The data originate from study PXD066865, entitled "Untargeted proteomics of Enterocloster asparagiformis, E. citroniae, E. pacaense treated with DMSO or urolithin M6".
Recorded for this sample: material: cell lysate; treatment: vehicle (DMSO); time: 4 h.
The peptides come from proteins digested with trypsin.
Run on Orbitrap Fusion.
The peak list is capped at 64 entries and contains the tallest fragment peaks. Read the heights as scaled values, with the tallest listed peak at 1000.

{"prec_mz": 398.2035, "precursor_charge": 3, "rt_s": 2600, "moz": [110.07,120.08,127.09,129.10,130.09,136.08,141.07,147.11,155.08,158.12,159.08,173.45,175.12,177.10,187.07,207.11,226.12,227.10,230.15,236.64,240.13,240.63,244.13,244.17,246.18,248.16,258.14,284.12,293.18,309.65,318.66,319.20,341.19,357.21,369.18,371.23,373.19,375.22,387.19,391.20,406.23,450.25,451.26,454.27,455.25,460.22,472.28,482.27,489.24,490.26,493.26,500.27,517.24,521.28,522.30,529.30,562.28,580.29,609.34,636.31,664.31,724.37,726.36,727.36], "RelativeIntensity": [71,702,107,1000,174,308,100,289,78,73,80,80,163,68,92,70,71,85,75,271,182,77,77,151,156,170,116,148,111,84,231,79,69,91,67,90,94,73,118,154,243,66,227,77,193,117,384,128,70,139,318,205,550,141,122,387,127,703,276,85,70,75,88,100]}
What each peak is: 120.08 imm(F) | 129.10 y1-H2O | 130.09 y1-NH3 | 147.11 y1 | 236.64 y4²⁺ | 246.18 y2 | 284.12 int GPE | 357.21 y3-H2O | 375.22 y3 | 454.27 y4-H2O | 455.25 y4-NH3 | 460.22 b4 | 472.28 y4 | 489.24 a5 | 517.24 b5 | 529.30 y5 | 636.31 a6 | 664.31 b6
Leading candidate: SRSEGFGPEVK
Assignment confidence: very strong, 99%
Elemental formula: C51H81N15O18; Monoisotopic mass: 1191.5884 Da; Precursor error: +0.2 ppm; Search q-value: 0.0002; Residues the ladder does not order: S1-E4
Likely interfering peptide: DKFVIEKPM[Oxidation]PTHK, charge 4, m/z 397.22; its peaks: 244.13 b2 | 391.20 b3 | 482.27 y4 | 490.26 b4 | 726.36 y6